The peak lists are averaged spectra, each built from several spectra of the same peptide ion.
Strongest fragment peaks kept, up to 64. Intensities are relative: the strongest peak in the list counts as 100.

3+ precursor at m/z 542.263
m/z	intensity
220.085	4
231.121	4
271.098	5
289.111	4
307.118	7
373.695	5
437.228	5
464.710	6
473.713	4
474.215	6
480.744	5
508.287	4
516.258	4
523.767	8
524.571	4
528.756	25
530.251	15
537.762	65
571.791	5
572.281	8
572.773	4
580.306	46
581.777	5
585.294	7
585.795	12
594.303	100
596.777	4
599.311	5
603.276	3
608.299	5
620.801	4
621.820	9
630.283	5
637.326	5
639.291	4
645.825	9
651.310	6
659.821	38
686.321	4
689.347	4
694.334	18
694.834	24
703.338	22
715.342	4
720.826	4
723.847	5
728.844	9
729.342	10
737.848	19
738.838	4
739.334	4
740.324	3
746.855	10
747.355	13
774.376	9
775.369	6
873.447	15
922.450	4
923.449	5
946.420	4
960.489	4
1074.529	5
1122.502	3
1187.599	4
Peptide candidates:
1. KHLEEHVSNLMSSN, probability 99%
Intensity explained: 64%
Backbone bonds with an ion: 10 of 13
Stretches of unproven order: K1-E4
Peak identities:
220.085 → y2
307.118 → y3
508.287 → b4
637.326 → b5
774.376 → b6
873.447 → b7
437.228 → b7++
960.489 → b8
480.744 → b8++
1074.529 → b9
537.762 → b9++
1187.599 → b10
594.303 → b10++
659.821 → b11++
703.338 → b12++
746.855 → b13++
289.111 → y3-H2O
740.324 → y13-NH3++
528.756 → b9-H2O++
585.294 → b10-H2O++
585.795 → b10-NH3++
651.310 → b11-NH3++
694.334 → b12-H2O++
694.834 → b12-NH3++
737.848 → b13-H2O++
747.355 → b13++ 13C
775.369 → b6 13C

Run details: The biological source of the sample is Zea mays. Fragmentation type: CID.